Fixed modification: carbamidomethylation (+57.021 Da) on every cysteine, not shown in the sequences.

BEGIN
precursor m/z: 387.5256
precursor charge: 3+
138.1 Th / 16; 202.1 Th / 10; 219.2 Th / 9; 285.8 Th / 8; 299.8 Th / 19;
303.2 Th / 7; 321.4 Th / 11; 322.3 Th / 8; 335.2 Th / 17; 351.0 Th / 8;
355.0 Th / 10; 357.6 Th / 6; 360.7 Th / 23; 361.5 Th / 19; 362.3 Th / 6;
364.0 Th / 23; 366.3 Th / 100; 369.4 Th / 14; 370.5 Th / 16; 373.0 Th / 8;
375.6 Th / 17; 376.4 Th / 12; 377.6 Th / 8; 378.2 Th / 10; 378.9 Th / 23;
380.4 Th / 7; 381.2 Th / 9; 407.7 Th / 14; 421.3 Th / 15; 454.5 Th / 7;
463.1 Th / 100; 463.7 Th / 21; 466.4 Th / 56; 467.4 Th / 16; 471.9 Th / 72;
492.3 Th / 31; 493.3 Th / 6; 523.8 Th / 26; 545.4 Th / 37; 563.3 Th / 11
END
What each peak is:
421.3  y3
492.3  y4
563.3  y5
351.0  y6++
407.7  y7++
471.9  y8++
545.4  y9++
364.0  y9+++
219.2  b2
299.8  b5++
335.2  b6++
493.3  y4 13C
Rank 1: AM[Oxidation]QNHAAVFR 0.99
Modified residues: oxidation on M2
Chemical formula: C49H77N17O14S
Precursor error: -0.6 ppm
Cleavages seen: 7 of 9
Observed mass: 1159.555 Da
Order taken from the database: V8-R10

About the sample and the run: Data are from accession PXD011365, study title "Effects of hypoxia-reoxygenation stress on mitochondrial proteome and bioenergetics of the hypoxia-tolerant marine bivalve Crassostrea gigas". The origin of the sample is Magallana gigas. Sample details: material: gill mitochondria; extract: phosphoprotein-enriched mitochondrial proteins. Proteins were digested with trypsin. Fragment masses are of low resolution, good to about 0.5 m/z.